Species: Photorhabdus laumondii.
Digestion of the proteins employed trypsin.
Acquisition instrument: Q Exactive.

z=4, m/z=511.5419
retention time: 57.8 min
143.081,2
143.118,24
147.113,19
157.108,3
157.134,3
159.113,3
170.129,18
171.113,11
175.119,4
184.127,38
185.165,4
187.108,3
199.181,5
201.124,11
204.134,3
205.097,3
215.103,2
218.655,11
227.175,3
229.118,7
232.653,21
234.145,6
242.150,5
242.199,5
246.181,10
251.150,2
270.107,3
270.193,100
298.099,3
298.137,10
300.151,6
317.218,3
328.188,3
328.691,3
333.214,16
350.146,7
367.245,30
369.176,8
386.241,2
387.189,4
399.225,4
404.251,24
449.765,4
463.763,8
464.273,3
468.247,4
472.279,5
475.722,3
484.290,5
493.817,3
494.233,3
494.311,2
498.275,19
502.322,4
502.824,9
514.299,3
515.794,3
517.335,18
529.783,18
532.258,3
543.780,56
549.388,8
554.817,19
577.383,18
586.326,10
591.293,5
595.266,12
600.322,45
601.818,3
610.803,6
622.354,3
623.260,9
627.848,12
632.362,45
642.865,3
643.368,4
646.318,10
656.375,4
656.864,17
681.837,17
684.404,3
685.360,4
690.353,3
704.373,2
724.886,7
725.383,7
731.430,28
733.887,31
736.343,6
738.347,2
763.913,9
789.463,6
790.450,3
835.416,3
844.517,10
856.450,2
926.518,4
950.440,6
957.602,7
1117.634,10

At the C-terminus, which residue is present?
Lysine (K)

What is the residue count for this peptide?
The peptide is 18 residues long.

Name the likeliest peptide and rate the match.
RLPPLPDHC(+57.02)ILVDLASVK
Est. probability: 0.99
Runners-up: none

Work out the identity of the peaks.
147.113 [y1], 159.113 [SV-CO internal], 175.119 [b3-H2O^2], 184.127 [b3^2], 187.108 [SV internal], 199.181 [IL-CO internal], 201.124 [DL-CO internal], 215.103 [VD internal], 227.175 [IL internal], 229.118 [DL internal], 232.653 [b4^2], 242.199 [a2], 246.181 [y2], 270.107 [HC(+57.02)-CO internal], 270.193 [b2], 298.099 [HC(+57.02) internal], 300.151 [DLA internal], 328.188 [LVD internal], 333.214 [y3], 350.146 [PDH internal], 367.245 [b3], 386.241 [y4-H2O], 387.189 [DLAS internal], 399.225 [VDLA internal], 404.251 [y4], 463.763 [b8^2], 464.273 [b8^2+i], 517.335 [y5], 543.780 [b9^2], 549.388 [a5], 577.383 [b5], 600.322 [b10^2], 623.260 [PDHC(+57.02)I internal], 627.848 [y11^2], 632.362 [y6], 656.864 [b11^2], 685.360 [y12^2], 724.886 [y13-H2O^2], 725.383 [y13-H2O^2+i], 731.430 [y7], 733.887 [y13^2], 736.343 [PDHC(+57.02)IL internal], 763.913 [b13^2], 789.463 [b7], 844.517 [y8], 926.518 [b8], 957.602 [y9], 1117.634 [y10]

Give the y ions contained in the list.
y1, y2, y3, y4, y5, y6, y7, y8, y9, y10, y11, y12 and y13.